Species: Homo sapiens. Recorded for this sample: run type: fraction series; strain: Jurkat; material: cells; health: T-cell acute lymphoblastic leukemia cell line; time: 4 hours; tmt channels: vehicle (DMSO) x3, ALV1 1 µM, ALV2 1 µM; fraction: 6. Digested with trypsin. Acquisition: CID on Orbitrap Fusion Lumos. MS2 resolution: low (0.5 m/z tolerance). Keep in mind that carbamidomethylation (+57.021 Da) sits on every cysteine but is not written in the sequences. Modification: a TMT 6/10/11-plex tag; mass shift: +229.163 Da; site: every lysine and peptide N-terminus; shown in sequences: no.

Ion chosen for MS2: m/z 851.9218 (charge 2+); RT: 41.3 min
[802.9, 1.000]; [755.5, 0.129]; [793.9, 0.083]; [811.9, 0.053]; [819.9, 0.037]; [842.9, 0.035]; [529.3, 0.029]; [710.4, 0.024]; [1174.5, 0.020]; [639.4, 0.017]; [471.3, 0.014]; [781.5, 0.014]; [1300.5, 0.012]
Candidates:
#1 GPSPAAAS(ph)PEGSPLR - 90%
Molecular formula: C67[13C]4H117N19[15N]O26P; Calculated mass: 1701.8290 Da; Intensity explained: 88%; Bonds covered: 6 of 14; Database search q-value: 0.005; Species: Homo sapiens; Observed mass: 1701.829 Da; Order taken from the database: G1-S3, P4-A5, P9-E10, G11-R15
Peak identities:
  529.3 y5
  755.5 y7
  471.3 b3
  639.4 b5
  710.4 b6
  781.5 b7
  1174.5 b10
  1300.5 b12-H2O
  802.9 p-H3PO4++
  842.9 p-H2O++